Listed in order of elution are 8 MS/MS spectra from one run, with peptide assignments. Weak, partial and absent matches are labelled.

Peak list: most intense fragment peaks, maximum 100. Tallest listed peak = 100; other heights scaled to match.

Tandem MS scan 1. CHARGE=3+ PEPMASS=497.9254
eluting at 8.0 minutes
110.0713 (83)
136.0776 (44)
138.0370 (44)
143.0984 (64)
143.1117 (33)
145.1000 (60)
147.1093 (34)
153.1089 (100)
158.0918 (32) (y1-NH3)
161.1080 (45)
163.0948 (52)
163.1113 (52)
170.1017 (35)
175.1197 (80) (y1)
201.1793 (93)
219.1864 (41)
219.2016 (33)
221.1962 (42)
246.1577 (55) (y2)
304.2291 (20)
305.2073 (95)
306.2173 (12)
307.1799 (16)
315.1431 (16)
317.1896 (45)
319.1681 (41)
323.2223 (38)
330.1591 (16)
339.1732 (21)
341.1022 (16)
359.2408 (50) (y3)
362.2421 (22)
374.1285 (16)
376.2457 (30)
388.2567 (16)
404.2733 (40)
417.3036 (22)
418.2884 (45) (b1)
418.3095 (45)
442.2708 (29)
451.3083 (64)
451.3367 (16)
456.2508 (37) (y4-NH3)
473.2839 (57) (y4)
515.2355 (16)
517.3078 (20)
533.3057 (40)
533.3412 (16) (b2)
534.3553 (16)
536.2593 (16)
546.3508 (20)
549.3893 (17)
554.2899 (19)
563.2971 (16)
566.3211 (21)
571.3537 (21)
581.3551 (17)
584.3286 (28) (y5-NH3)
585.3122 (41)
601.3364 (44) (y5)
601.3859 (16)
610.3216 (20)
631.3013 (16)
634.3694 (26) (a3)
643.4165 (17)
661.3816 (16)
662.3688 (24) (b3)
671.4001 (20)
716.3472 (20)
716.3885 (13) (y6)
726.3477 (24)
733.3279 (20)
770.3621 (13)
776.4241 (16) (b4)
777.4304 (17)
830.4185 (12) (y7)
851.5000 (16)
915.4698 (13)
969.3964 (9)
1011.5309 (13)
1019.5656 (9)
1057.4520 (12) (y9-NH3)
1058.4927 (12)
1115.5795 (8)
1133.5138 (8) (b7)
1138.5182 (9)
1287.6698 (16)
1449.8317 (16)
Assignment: (+304.21)-IDENDQNLAR - 0.99
Stretches of unproven order: none

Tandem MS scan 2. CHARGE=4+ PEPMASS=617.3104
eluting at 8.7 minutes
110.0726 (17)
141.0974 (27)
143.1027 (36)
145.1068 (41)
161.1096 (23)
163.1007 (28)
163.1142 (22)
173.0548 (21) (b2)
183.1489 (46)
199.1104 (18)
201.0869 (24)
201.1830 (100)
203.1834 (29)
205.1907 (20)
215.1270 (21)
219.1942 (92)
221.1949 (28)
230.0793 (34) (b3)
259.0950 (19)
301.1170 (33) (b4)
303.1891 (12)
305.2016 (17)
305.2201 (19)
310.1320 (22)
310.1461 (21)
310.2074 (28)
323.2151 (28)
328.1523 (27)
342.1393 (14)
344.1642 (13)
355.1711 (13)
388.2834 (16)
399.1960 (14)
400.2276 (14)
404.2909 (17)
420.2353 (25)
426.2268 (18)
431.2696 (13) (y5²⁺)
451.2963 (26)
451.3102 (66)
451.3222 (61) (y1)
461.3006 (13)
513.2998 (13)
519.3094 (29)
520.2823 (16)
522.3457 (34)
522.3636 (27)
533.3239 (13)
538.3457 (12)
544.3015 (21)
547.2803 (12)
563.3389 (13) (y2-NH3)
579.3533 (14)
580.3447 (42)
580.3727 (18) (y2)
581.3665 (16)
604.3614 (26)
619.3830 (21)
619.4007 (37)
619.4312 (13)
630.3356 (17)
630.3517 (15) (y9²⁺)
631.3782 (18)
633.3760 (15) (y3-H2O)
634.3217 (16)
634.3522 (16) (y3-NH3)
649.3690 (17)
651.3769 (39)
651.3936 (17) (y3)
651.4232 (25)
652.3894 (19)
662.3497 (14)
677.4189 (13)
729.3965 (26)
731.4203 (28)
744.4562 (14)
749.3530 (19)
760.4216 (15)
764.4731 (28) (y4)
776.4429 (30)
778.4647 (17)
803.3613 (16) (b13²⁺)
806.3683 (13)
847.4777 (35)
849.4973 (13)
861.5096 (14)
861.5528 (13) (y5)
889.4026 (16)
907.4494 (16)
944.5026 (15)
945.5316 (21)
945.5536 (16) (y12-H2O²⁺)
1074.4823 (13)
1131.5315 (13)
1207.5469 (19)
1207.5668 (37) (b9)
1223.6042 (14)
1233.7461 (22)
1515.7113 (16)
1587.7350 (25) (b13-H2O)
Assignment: DGGAEESEK(+304.21)PETAPIAEK(+304.21) - 0.99
Stretches of unproven order: D1-G2, E5-K9, P10-A13

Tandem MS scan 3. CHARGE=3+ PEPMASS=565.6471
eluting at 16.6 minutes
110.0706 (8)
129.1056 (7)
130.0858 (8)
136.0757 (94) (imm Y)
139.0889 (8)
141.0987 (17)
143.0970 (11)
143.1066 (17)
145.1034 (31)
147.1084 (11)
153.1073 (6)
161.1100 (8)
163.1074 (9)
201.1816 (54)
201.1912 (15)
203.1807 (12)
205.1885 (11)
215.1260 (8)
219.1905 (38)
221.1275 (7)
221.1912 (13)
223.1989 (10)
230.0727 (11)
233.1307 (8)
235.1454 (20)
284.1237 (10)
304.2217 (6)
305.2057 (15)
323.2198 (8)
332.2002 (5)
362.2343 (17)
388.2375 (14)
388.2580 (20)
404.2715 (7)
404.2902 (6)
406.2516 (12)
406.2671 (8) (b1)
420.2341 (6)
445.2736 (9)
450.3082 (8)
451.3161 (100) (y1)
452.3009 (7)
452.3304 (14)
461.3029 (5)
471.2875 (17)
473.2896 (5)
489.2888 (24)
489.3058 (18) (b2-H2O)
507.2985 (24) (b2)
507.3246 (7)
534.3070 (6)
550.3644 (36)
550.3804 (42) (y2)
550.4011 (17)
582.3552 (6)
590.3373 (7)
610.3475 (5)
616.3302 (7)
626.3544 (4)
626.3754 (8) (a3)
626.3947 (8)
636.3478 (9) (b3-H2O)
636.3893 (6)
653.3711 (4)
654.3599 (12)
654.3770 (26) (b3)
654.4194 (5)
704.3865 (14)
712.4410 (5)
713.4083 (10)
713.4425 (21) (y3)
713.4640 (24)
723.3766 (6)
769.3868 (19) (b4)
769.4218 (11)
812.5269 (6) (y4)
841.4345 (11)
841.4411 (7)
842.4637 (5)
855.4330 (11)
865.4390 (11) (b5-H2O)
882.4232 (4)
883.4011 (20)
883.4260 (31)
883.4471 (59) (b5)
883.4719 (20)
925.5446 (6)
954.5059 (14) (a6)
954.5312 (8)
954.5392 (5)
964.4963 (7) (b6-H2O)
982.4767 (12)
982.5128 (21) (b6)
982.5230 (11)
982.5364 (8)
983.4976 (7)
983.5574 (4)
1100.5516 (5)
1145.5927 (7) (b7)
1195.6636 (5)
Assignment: (+304.21)-TTFN(+0.98)NVYVK(+304.21) - 0.75; alternatively (+304.21)-TTFNN(+0.98)VYVK(+304.21) - 0.25
The fragments leave the site open.

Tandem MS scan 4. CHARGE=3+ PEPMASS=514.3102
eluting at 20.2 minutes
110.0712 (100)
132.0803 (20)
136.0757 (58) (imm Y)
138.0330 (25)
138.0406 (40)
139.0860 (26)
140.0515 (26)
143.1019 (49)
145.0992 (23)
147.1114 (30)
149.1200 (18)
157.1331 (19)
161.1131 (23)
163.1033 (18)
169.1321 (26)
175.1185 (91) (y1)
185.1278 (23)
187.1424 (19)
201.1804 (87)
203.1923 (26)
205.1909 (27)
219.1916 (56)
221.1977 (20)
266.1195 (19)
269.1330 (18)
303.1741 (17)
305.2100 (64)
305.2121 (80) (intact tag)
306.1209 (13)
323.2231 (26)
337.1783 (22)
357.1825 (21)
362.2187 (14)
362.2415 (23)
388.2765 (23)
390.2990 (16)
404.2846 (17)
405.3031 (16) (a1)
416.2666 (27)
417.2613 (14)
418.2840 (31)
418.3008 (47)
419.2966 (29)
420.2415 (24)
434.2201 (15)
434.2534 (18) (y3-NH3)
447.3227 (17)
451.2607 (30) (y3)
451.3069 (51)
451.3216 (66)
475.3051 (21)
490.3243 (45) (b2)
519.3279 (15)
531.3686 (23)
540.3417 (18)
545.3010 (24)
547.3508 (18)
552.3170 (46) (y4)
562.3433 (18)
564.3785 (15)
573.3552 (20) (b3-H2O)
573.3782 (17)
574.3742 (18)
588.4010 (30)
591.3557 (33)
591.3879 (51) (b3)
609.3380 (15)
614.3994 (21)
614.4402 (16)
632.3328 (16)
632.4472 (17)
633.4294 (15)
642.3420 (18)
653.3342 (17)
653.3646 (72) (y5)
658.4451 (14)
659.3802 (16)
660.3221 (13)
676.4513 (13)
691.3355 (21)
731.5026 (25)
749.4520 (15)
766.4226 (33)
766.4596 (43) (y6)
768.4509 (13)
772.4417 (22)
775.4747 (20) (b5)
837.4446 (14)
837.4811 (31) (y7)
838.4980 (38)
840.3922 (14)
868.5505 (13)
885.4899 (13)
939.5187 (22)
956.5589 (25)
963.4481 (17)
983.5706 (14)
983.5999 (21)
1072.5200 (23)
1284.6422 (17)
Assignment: K(+304.21)GTIALTTYLR - 0.95
Stretches of unproven order: K1-G2, Y9-L10

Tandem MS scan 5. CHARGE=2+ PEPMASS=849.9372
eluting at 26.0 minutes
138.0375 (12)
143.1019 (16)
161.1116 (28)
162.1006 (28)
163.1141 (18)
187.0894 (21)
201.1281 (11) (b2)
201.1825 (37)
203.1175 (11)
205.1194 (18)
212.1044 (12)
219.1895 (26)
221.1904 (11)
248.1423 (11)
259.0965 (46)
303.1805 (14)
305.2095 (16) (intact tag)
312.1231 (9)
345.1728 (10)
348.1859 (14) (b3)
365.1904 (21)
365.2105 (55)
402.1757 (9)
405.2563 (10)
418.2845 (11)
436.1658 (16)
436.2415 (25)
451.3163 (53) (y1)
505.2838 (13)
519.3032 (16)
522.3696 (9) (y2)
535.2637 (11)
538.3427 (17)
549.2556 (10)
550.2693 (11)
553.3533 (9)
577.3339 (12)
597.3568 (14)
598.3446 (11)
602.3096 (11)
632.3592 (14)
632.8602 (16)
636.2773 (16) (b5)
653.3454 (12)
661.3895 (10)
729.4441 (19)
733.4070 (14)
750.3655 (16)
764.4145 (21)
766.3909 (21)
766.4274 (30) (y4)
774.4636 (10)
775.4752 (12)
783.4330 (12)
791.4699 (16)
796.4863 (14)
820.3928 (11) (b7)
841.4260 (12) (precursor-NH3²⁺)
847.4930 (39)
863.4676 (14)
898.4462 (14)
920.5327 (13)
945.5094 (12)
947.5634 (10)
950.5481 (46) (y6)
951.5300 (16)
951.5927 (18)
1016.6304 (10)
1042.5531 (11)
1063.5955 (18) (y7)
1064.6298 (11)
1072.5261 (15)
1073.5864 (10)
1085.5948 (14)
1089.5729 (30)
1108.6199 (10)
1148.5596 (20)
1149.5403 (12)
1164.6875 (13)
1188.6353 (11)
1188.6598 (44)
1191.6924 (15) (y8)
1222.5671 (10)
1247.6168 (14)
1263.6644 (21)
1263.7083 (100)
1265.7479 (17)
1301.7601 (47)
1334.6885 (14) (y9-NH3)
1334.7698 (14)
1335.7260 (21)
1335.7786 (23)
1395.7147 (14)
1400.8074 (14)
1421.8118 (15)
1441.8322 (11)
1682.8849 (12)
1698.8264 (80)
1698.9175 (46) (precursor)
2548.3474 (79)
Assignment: TVFC(+57.02)QIALDEAK(+304.21) - 0.90
Stretches of unproven order: T1-V2, D9-E10

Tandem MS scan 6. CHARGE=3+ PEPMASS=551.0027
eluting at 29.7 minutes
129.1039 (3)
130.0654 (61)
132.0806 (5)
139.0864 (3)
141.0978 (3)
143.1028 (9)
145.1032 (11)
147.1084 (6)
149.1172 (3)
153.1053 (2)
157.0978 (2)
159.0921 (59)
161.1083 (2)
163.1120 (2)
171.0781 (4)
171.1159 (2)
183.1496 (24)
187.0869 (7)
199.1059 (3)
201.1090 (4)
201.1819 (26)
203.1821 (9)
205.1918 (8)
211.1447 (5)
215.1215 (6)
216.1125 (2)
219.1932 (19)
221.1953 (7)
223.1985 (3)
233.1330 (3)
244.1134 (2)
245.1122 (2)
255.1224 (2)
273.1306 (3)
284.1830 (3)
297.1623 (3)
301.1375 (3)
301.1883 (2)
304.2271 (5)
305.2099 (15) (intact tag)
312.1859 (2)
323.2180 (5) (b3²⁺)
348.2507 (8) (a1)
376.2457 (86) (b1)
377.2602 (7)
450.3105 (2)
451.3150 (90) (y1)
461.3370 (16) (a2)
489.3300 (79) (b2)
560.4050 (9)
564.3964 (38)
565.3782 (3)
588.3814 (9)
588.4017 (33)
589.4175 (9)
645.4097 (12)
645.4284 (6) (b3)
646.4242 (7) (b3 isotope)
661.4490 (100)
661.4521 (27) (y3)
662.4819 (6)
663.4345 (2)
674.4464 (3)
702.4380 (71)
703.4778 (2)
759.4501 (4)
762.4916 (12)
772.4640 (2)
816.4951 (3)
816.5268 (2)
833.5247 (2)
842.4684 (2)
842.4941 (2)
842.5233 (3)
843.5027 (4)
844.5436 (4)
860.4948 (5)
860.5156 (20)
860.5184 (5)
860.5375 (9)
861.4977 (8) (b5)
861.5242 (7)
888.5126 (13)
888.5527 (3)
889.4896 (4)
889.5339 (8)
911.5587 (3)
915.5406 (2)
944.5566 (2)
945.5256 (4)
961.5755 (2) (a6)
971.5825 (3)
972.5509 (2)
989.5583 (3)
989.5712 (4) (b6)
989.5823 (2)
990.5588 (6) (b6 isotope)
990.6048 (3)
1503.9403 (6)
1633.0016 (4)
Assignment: (+304.21)-AIRTDQIPK(+304.21) via the M+1 peak - 0.85; alternatively (+304.21)-AIRTDQPIK(+304.21) via the M+1 peak - 0.10
These differ by one swap of neighbours.
Stretches of unproven order: T4-D5, I7-P8

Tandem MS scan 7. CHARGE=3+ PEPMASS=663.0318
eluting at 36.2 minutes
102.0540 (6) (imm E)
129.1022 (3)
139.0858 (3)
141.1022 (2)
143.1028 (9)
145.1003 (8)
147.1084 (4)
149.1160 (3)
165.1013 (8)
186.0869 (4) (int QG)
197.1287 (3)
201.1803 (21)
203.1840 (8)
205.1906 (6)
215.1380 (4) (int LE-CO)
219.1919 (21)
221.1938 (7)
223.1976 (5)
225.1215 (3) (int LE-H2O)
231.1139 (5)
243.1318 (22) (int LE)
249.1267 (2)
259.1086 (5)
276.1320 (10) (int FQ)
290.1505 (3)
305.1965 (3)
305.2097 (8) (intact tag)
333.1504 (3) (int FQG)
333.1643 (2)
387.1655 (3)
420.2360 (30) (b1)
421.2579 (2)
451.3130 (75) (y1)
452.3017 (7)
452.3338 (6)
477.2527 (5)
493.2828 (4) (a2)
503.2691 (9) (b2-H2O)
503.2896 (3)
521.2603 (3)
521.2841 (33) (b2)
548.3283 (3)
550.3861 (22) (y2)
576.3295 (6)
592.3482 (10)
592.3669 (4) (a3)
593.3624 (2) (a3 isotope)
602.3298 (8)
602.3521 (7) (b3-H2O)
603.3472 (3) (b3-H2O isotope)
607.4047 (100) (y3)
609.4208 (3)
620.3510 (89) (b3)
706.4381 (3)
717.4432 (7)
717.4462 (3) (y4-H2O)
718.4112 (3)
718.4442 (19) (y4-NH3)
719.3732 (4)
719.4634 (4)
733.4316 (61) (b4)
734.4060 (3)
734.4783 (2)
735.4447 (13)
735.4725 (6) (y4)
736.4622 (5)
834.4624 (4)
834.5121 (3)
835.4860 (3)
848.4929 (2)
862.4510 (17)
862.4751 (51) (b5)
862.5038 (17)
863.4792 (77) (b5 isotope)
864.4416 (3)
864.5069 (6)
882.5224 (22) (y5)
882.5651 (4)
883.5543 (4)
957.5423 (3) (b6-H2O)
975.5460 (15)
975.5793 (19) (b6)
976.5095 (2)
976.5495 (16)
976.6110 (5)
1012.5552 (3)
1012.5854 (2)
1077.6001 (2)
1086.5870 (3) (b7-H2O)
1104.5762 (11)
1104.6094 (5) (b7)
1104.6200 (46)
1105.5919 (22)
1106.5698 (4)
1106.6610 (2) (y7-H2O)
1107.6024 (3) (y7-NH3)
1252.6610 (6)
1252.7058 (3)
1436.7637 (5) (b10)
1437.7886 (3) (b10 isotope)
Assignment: (+304.21)-DTVLELEFQGVK(+304.21) via the M+1 peak - 0.75

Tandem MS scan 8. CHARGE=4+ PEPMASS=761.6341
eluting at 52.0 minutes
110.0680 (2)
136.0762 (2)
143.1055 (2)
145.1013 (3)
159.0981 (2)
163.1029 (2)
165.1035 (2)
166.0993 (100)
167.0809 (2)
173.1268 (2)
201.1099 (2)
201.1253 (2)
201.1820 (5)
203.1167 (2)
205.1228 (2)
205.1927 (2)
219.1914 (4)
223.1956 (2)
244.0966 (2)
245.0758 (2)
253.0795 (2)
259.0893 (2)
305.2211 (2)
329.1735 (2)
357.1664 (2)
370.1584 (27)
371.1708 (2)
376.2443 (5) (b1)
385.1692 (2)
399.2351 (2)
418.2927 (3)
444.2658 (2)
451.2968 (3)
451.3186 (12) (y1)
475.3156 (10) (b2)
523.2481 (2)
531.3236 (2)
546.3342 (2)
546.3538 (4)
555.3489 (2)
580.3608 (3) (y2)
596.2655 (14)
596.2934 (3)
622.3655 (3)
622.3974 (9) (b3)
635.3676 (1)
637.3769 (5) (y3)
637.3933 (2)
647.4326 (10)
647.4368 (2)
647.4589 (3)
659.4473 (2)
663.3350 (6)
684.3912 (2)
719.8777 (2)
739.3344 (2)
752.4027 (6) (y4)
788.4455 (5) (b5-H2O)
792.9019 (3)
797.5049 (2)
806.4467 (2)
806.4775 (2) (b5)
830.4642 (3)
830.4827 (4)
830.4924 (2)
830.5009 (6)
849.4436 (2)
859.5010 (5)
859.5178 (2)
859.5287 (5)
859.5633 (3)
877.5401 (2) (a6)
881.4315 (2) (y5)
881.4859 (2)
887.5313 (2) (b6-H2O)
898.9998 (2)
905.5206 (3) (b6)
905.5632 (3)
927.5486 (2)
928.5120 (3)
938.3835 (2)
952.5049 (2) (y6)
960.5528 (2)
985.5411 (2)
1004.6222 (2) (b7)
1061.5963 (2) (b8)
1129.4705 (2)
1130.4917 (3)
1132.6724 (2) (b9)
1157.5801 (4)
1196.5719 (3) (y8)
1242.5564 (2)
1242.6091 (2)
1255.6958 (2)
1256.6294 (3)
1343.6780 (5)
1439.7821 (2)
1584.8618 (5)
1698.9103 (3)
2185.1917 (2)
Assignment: (+304.21)-AVFPSVVGAIDQMDIDEAEN(+0.98)GEK(+304.21) - 0.99
Stretches of unproven order: P4-S5, I10-I15, D16-E17

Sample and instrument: Taxonomy: Arachis hypogaea. The sample: run type: fraction series; material: shell; extract: high-pH reversed-phase peptide fraction; itraq channels: mixed treatment conditions. Protease: trypsin. Acquisition was done on TripleTOF 5600.